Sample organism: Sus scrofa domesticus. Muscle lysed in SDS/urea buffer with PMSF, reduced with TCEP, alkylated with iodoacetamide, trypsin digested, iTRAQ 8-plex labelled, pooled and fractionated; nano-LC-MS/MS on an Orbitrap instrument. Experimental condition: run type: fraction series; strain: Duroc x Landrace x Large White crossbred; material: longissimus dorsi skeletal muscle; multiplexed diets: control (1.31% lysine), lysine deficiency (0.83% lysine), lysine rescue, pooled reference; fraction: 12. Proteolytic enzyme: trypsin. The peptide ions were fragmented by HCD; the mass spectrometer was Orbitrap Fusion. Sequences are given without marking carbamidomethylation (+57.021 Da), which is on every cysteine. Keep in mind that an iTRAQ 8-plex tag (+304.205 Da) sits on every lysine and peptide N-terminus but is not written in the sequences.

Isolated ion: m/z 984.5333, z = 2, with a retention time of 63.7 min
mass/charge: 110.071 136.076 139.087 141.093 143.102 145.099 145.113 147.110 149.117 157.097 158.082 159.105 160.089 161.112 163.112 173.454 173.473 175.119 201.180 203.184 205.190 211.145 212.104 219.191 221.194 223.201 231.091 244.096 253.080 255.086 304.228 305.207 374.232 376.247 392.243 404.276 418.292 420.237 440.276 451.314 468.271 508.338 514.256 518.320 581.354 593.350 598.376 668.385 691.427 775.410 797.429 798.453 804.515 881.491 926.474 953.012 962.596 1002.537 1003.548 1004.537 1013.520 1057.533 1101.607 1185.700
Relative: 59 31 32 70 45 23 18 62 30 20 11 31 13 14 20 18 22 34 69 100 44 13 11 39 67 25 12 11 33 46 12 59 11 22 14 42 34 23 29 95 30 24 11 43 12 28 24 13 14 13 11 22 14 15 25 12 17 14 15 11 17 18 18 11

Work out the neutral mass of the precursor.
1967.052 Da, from (m/z − 1.00728) × 2.

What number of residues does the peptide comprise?
Peptide length = 11 residues.

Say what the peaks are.
136.076 [Imm-Y], 305.207 [whole tag], 440.276 [a(1)], 451.314 [y(1)], 468.271 [b(1)], 581.354 [b(2)], 598.376 [y(2)], 668.385 [b(3)], 797.429 [b(4)], 798.453 [y(4)], 926.474 [b(5)]

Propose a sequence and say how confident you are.
1) YLSEEMIAEFK | 0.99

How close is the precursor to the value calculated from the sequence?
From the calculated m/z, 984.5340, an error of -0.8 ppm follows.

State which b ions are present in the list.
b1, b2, b3, b4 and b5.